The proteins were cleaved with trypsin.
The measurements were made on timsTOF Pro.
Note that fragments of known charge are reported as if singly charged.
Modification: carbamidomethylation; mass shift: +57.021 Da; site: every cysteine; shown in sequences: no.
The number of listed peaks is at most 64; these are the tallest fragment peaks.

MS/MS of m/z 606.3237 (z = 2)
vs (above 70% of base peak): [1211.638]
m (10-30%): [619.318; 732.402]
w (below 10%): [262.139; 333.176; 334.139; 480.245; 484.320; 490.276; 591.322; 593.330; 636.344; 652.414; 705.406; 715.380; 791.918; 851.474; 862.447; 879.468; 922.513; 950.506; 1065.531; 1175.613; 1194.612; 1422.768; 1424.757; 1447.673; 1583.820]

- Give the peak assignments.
  - y2 +DK, 262.139
- y3 +A, 333.176
- y4 +F, 480.245
- y5 +L, 593.330
- b4, 490.276
- b5 +E, 619.318
- b6 +L, 732.402
- b7 +F, 879.468
- b8 +A, 950.506
- b9 +D, 1065.531
- b6-NH3, 715.380
- b7-NH3, 862.447
- a5, 591.322
- a7, 851.474
- a8, 922.513
- precursor, 1211.638
- int. FAD, 334.139

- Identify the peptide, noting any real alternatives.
    RVSFELFADK (confidence 0.99)

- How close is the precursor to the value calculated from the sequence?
  The computed m/z is 606.3246; the error is therefore -1.5 ppm.